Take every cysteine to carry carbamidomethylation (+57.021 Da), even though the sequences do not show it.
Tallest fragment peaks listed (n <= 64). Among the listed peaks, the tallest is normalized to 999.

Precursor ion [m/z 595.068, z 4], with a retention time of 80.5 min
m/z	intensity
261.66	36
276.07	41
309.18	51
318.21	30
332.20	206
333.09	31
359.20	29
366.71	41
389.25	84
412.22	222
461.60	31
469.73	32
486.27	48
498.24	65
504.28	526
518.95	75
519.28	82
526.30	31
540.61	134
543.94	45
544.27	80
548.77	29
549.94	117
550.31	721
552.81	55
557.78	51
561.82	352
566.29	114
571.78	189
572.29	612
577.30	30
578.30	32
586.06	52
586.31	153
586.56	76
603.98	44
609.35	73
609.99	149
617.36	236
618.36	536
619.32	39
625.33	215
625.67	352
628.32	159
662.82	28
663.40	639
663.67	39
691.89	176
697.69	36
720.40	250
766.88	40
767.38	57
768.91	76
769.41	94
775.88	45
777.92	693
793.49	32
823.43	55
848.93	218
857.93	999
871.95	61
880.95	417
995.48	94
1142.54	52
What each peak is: 389.25 [y3 +TLR], 504.28 [y4 +D], 617.36 [y5 +L], 309.18 [y5^2], 526.30 [y9^2], 561.82 [y10^2 +A], 618.36 [y11^2 +L], 691.89 [y12^2 +F], 461.60 [y12^3], 720.40 [y13^2 +G], 777.92 [y14^2 +D], 518.95 [y14^3], 857.93 [y15^2 +C], 572.29 [y15^3], 609.99 [y16^3 +I], 550.31 [b4], 663.40 [b5 +I], 332.20 [b5^2], 823.43 [b6 +C], 412.22 [b6^2], 469.73 [b7^2 +D], 995.48 [b8 +G], 498.24 [b8^2], 1142.54 [b9 +F], 571.78 [b9^2], 628.32 [b10^2 +L], 775.88 [b13^2 +AHS], 549.94 [b14^3 +P], 880.95 [b15^2 +L], 625.33 [b16^3 +L], 663.67 [b17^3 +D], 486.27 [y4-H2O], 552.81 [y10-H2O^2], 609.35 [y11-H2O^2], 768.91 [y14-H2O^2], 848.93 [y15-H2O^2], 766.88 [b13-H2O^2], 871.95 [b15-H2O^2], 276.07 [internal CD], 333.09 [internal CDG], 519.28 [y14^3 13C], 625.67 [b16^3 13C], 767.38 [b13-H2O^2 13C], 769.41 [y14-H2O^2 13C]
Call: HIWIICDGFLAHSPLLDTLR
ID confidence: confident
Modified residues: only the fixed ones
Calculated mass: 2376.2413 Da
Bond coverage: 13 of 19
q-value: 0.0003
Measured neutral mass: 2376.243 Da
Order taken from the database: H1-I4, H12-S13, T18-R20

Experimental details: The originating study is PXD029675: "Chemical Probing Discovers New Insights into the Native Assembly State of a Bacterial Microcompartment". Biological source: Salmonella enterica subsp. enterica serovar Typhimurium str. LT2. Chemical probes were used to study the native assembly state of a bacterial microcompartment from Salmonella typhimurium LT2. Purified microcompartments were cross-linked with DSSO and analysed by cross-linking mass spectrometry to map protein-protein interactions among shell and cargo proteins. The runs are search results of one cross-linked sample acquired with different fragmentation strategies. The sample: strain: LT2; treatment: DSSO cross-linker. The protease used was trypsin. Acquisition details: instrument Orbitrap Fusion Lumos, fragmentation CID.